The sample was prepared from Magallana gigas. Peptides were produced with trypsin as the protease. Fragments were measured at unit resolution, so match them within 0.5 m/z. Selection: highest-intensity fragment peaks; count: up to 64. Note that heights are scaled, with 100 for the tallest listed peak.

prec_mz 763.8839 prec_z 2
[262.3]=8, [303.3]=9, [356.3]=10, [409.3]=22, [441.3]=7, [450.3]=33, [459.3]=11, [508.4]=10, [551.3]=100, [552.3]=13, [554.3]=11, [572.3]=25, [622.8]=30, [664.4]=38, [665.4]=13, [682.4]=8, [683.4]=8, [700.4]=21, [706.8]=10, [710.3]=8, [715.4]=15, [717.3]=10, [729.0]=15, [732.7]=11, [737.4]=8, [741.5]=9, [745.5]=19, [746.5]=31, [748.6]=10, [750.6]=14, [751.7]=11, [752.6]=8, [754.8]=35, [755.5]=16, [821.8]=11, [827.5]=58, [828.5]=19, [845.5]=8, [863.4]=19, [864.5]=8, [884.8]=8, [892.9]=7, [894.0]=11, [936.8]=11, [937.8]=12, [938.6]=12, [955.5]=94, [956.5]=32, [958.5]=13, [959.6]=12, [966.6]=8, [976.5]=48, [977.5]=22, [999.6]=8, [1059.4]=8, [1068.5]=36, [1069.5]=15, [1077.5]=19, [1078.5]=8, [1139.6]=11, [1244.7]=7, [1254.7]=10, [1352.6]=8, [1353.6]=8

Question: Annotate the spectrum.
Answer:
303.3 y2 +QR
450.3 y3 +F
551.3 y4 +T
664.4 y5 +L
827.5 y6 +Y
955.5 y7 +Q
1068.5 y8 +I
1139.6 y9 +A
1254.7 y10 +D
459.3 b5
572.3 b6 +I
700.4 b7 +Q
863.4 b8 +Y
976.5 b9 +L
1077.5 b10 +T
1352.6 b12 +FQ
441.3 b5-H2O
554.3 b6-H2O
845.5 b8-H2O
958.5 b9-H2O
754.8 prec-H2O^2+
552.3 y4 isotope
665.4 y5 isotope
828.5 y6 isotope
864.5 b8 isotope
956.5 y7 isotope
977.5 b9 isotope
1069.5 y8 isotope
1078.5 b10 isotope

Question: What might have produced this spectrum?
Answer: SGQDAIQYLTFQR
Est. probability: 99%

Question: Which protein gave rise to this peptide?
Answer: Transmembrane protein 63B (CGI_10019444, K1R6C7), residues 437 to 449; it is shared, with other genes numbering 2.

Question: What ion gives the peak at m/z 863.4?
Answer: The peak at m/z 863.4 comes from b8, that is, the first 8 residues (SGQDAIQY), charge 1+.